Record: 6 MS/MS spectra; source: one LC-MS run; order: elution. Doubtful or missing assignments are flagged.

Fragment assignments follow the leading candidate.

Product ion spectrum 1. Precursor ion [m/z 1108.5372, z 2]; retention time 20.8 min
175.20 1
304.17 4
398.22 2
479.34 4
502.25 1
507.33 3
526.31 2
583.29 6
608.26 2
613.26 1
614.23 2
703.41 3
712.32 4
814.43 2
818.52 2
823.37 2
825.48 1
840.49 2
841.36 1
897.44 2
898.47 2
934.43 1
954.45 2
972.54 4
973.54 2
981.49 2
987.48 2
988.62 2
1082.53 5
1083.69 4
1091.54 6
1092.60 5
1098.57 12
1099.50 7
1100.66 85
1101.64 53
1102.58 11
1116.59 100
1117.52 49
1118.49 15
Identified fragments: no ion series assigned
Ranked matches: unassigned

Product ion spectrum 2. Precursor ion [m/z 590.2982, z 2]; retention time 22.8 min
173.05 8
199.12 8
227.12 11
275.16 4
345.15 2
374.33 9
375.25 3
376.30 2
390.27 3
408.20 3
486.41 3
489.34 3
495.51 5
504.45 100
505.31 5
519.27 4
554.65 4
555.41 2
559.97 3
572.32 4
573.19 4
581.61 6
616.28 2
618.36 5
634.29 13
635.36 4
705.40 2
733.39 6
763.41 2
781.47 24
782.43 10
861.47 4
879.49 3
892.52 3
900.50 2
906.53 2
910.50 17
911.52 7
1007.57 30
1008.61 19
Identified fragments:
275.16  y2 +KK
374.33  y3 +V
489.34  y4 +D
618.36  y5 +E
781.47  y6 +Y
910.50  y7 +E
1007.57  y8 +P
504.45  y8++
173.05  b2 +AT
763.41  y6-H2O
892.52  y7-H2O
375.25  y3 isotope
782.43  y6 isotope
911.52  y7 isotope
1008.61  y8 isotope
Ranked matches:
* ATPEYEDVKK	0.99
PTMs: none | Molecular formula: C52H82N12O19 | Calculated monoisotopic mass: 1178.5819 Da | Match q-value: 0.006

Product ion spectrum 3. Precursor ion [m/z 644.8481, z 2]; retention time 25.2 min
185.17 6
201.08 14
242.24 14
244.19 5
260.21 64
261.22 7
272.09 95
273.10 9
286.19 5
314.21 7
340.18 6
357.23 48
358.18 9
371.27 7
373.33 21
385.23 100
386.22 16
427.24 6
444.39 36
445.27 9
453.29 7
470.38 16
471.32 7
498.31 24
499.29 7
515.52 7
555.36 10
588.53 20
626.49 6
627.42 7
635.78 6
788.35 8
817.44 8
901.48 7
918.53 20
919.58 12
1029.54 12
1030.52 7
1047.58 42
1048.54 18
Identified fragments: no ion series assigned
Ranked matches: unidentified

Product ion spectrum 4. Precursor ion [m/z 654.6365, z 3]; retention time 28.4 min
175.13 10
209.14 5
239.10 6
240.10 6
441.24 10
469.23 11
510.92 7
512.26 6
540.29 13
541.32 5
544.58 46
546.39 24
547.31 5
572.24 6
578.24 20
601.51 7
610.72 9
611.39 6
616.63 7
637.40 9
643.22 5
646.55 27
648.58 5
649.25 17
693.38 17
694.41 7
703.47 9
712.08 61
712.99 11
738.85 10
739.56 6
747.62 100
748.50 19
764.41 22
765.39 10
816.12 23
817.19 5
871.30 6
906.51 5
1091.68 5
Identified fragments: no ion series assigned
Ranked matches: unknown

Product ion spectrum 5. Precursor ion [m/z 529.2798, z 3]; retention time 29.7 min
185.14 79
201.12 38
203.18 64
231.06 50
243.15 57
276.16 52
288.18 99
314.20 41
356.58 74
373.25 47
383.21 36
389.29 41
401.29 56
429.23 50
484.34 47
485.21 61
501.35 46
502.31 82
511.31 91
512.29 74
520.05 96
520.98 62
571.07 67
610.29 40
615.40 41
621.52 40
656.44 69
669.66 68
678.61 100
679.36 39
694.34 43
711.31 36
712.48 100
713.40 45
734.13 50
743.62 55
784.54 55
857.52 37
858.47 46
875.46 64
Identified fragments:
276.16  y2 +EK
389.29  y3 +I
502.31  y4 +I
615.40  y5 +I
712.48  y6 +P
875.46  y7 +Y
571.07  y9++ +HQ
621.52  y10++ +T
678.61  y11++ +N
231.06  b2 +TE
711.31  b6
203.18  a2
356.58  y6++ or b6++
713.40  y6 isotope
Ranked matches:
* TENTHQYPIIIEK	0.99
PTMs: none | Molecular formula: C71H112N18O23 | Calculated monoisotopic mass: 1584.8148 Da | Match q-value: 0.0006

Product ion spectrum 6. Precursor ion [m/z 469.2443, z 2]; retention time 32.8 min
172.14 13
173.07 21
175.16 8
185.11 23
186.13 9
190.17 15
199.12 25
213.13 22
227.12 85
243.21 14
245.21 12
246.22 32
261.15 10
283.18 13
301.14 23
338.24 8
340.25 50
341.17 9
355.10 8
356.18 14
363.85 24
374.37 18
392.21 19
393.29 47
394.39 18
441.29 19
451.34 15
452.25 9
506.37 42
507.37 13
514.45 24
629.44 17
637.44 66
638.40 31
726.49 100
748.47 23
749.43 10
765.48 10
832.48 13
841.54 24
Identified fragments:
246.22  y2 +VK
393.29  y3 +F
506.37  y4 +L
637.44  y5 +M
765.48  y6 +Q
173.07  b2 +DG
301.14  b3 +Q
748.47  y6-NH3
283.18  b3-H2O
394.39  y3 isotope
507.37  y4 isotope
638.40  y5 isotope
749.43  y6-NH3 isotope
Ranked matches:
* DGQMLFVK	0.90
PTMs: none | Molecular formula: C42H68N10O12S | Calculated monoisotopic mass: 936.4739 Da | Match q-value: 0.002

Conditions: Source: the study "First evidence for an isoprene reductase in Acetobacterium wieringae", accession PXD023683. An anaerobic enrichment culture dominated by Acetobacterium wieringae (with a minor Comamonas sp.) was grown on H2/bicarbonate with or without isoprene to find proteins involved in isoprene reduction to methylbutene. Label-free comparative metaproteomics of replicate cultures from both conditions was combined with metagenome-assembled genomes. The sample: organism: enrichment culture (Acetobacterium wieringae and Comamonas sp.); material: cells; medium: H2/bicarbonate minimal medium; treatment: no isoprene; time: 10 days. Proteins were digested with trypsin. Instrument = Orbitrap Fusion Lumos; fragmentation = HCD. Expect fragment mass errors of up to 0.5 m/z.